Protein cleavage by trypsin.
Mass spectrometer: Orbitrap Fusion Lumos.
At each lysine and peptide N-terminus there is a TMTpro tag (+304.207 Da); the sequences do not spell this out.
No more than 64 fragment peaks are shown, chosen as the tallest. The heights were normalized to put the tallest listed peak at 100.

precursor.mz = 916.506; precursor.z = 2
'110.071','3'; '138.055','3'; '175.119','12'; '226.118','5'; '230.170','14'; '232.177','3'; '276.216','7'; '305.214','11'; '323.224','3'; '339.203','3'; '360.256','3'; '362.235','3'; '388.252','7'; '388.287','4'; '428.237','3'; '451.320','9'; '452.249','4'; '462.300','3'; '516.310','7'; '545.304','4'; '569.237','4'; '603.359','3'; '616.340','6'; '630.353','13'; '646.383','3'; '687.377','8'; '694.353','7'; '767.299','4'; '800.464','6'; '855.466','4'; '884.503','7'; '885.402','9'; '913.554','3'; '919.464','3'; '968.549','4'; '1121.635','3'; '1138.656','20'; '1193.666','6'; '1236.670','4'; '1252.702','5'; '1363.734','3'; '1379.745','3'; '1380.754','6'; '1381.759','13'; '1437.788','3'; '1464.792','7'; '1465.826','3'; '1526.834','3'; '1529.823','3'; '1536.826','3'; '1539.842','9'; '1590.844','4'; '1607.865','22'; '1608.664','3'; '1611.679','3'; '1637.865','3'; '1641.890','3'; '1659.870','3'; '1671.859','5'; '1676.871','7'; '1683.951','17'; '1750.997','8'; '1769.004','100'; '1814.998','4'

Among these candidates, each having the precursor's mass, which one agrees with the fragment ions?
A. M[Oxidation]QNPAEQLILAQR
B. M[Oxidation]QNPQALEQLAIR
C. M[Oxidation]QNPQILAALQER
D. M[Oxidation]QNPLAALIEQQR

Which one? C, M[Oxidation]QNPQILAALQER. Matched b and y ions per candidate: 7 for A, 8 for B, 12 for C and 7 for D.

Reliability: 99%
Peak labels: 175.119 (y1), 305.214 (intact tag), 452.249 (b1), 516.310 (b2-CH4SO), 545.304 (y4), 616.340 (y5), 630.353 (b3-CH4SO), 687.377 (y6), 694.353 (b3), 800.464 (y7), 855.466 (b5-CH4SO), 884.503 (precursor-CH4SO++), 913.554 (y8), 919.464 (b5), 968.549 (b6-CH4SO), 1121.635 (y10-NH3), 1138.656 (y10), 1252.702 (y11), 1363.734 (y12-NH3), 1380.754 (y12)